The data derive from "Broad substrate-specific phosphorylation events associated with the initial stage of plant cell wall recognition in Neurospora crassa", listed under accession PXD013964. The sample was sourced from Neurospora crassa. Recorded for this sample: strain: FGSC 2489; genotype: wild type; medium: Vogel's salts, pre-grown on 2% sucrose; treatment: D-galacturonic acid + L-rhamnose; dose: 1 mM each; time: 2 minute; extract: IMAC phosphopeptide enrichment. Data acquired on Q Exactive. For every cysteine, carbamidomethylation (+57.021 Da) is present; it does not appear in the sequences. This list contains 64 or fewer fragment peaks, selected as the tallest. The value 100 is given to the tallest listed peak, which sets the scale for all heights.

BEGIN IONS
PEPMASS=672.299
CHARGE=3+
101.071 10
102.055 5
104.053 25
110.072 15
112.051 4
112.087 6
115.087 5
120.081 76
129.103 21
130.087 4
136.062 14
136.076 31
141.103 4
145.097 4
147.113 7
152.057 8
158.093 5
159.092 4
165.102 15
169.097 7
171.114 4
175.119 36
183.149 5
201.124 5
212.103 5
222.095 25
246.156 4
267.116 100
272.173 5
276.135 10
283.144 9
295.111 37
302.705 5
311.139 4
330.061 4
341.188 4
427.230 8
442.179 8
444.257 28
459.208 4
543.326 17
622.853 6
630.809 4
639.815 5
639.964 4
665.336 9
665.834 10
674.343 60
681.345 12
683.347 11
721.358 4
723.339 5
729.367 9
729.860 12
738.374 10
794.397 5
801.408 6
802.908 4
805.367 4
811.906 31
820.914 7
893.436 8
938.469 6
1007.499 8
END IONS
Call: MYFQPSRS[Phospho]HEEVPTAR, more likely than not, 65%; or MYFQPS[Phospho]RSHEEVPTAR, less likely, 30%
Observed mass: 2013.875 Da
Peaks accounted for (first sequence):
101.071: imm. Q
102.055: imm. E
104.053: imm. M
110.072: imm. H
112.087: imm. R-NH3
120.081: imm. F
136.076: imm. Y
158.093: y1-NH3
165.102: y3-H2O²⁺
175.119: y1
246.156: y2
267.116: a2
276.135: internal FQ
283.144: internal YF-CO
295.111: b2
311.139: internal YF
341.188: internal PSR
427.230: y4-NH3
442.179: b3
444.257: y4
543.326: y5
674.343: y12-H3PO4²⁺
738.374: y13-H3PO4²⁺
801.408: y7
811.906: y14-H3PO4²⁺
893.436: y15-H3PO4²⁺
938.469: y8
1007.499: y9-H3PO4